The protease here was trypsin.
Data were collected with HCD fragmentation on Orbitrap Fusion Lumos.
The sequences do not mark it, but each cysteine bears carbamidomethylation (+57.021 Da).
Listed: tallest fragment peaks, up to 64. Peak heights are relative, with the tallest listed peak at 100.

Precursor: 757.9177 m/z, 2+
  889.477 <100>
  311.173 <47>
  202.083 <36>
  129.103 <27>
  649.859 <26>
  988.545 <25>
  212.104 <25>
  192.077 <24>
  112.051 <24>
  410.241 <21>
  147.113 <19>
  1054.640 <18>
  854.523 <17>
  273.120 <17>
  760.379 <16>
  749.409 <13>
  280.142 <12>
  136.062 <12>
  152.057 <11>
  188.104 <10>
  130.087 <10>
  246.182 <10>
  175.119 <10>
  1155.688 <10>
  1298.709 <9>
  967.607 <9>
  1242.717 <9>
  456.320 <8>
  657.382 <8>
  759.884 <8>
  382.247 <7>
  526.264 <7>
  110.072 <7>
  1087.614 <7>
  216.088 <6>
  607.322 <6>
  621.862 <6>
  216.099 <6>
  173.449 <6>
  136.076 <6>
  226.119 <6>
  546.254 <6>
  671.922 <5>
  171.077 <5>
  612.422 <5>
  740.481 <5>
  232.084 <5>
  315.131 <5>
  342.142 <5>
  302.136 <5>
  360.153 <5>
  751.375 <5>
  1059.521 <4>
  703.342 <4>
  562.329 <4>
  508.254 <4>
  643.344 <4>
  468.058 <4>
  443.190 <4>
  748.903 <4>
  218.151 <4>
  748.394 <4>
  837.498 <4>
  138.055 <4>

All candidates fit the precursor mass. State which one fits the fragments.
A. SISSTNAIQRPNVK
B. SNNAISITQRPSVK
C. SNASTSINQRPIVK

C

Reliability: near certain
Matched peaks: y1-18 (129.103) | y1-17 (130.087) | y1 (147.113) | b2 (202.083) | y2 (246.182) | b3 (273.120) | b4-18 (342.142) | b4 (360.153) | b5-18 (443.190) | y4 (456.320) | y5 (612.422) | y11^2 (621.862) | y12^2 (657.382) | y6 (740.481) | p-17^2 (749.409) | y7-17 (837.498) | y7 (854.523) | y8 (967.607) | y9 (1054.640) | b10 (1059.521) | y10 (1155.688) | y11 (1242.717)